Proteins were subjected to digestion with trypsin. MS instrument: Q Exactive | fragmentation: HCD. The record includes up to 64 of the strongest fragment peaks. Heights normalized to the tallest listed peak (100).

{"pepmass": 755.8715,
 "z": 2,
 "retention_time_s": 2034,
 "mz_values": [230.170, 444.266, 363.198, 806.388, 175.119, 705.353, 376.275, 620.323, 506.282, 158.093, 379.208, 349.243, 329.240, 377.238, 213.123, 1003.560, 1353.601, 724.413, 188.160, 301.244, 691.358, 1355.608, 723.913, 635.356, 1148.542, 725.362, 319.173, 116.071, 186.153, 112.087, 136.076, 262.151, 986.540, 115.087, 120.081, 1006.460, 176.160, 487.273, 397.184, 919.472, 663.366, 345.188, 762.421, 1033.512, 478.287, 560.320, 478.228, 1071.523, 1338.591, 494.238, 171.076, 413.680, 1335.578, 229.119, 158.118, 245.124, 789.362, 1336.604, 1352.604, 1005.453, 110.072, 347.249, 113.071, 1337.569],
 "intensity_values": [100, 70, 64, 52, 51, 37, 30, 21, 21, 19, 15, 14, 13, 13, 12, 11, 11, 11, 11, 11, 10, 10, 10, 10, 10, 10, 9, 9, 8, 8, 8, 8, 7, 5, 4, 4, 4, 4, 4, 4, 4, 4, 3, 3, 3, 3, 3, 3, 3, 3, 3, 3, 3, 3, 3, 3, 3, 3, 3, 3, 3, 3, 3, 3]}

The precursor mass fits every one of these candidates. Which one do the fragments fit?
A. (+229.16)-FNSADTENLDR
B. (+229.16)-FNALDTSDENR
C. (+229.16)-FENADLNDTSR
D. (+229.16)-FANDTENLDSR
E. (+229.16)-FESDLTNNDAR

Which one? C, (+229.16)-FENADLNDTSR. Matches (b and y ions) = 3 for A, 3 for B, 14 for C, 4 for D and 5 for E.

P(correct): 99%
Peak labels: {"intact tag": 230.170, "y3": 363.198, "b5": 806.388, "y1": 175.119, "y6": 705.353, "b3": 620.323, "b2": 506.282, "y1-NH3": 158.093, "a1": 349.243, "b1": 377.238, "b4": 691.358, "b8": 1148.542, "immonium R-NH3": 112.087, "y2": 262.151, "immonium F": 120.081, "b6": 919.472, "a4": 663.366, "y3-H2O": 345.188, "b7": 1033.512, "a2": 478.287, "y4": 478.228, "internal-DL": 229.119, "y2-NH3": 245.124, "b5-NH3": 789.362, "y9": 1005.453}